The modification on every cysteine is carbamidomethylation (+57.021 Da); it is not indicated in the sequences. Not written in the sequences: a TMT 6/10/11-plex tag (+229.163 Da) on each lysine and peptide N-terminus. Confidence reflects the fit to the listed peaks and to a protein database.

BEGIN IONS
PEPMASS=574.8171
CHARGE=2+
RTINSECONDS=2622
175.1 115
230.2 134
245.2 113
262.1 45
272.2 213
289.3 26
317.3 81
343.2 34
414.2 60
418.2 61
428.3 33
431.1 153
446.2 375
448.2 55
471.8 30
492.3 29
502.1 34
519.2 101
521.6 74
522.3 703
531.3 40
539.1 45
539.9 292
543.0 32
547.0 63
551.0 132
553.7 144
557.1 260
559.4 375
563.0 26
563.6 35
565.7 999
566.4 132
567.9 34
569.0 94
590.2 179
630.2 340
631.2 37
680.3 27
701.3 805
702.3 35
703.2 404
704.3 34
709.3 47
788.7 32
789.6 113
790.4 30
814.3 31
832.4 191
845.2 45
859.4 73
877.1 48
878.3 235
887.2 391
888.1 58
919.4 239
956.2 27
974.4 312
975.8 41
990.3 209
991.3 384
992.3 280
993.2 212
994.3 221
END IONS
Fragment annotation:
ion	m/z
precursor-H2O++	565.7
b3-H2O	522.3
b4	703.2
b6	887.2
y4	446.2
b7	974.4
y1	175.1
a6	859.4
b6 isotope	888.1
y2	262.1
b4 isotope	704.3
b7-H2O	956.2
Potential peptides: {"VPNYSPSR": 0.55, "something unlisted": 0.45}
Neutral mass: 1147.620 Da

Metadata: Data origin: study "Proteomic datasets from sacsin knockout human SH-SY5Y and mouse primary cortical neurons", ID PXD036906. The sample analysed here came from Mus musculus. The digesting enzyme was trypsin. The experiment used CID for fragmentation. Fragment masses are of low resolution, good to about 0.5 m/z.